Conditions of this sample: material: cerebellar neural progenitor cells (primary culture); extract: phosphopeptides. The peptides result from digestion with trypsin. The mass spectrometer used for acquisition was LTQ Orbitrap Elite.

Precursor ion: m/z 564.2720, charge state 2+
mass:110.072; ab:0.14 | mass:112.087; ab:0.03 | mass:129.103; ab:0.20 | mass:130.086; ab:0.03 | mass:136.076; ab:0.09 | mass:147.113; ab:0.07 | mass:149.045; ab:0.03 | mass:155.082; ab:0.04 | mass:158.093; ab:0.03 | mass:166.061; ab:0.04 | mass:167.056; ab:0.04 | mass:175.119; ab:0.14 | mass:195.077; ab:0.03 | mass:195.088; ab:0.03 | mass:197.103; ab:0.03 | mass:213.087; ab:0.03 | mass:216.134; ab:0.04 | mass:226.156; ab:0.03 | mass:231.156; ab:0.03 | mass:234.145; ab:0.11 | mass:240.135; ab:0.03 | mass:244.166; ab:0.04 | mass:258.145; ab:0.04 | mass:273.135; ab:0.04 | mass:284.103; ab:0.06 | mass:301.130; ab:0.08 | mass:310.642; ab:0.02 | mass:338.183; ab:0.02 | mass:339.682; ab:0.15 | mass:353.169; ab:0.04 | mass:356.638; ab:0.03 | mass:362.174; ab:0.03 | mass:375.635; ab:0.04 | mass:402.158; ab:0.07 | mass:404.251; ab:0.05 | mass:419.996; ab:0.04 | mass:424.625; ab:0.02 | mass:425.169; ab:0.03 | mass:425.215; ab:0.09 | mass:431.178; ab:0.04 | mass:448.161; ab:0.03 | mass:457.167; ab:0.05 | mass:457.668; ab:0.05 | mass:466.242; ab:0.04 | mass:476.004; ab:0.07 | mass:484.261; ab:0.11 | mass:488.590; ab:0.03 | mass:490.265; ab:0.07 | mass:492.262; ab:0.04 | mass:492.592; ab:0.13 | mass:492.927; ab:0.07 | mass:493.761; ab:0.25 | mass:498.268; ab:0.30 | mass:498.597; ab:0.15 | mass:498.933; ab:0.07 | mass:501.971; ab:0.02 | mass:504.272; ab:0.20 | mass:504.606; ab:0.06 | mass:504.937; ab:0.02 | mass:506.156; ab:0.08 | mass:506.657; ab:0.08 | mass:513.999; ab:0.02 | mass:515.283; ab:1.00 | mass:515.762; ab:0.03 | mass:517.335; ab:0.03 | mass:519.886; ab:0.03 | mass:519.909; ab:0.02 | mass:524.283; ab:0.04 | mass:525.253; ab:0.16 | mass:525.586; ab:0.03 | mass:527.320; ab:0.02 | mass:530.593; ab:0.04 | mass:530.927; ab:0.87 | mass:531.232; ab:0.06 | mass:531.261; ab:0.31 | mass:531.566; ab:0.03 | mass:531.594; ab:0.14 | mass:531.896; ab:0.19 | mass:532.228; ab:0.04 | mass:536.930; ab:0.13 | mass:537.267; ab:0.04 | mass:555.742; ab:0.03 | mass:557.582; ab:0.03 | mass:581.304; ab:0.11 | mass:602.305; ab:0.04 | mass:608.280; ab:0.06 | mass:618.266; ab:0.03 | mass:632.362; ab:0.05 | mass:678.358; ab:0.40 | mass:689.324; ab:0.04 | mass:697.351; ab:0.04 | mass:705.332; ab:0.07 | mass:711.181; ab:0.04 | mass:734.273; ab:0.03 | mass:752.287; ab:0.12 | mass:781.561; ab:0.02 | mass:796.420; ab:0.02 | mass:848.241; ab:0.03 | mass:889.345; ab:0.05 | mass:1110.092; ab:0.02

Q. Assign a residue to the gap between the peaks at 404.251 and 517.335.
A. Peak-to-peak difference 113.084; matches leucine or isoleucine (L/I), residue mass 113.084.

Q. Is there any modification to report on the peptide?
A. Yes: phosphorylation on S2.

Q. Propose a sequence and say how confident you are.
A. AS(ph)EKDIAVSK [confident]

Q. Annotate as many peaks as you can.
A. y1-H2O (129.103); y1-NH3 (130.086); y1 (147.113); y2-H2O (216.134); y2 (234.145); y4 (404.251); p-H3PO4++ (515.283); y5 (517.335); y6 (632.362); b7-H3PO4 (697.351); b8-H3PO4 (796.420)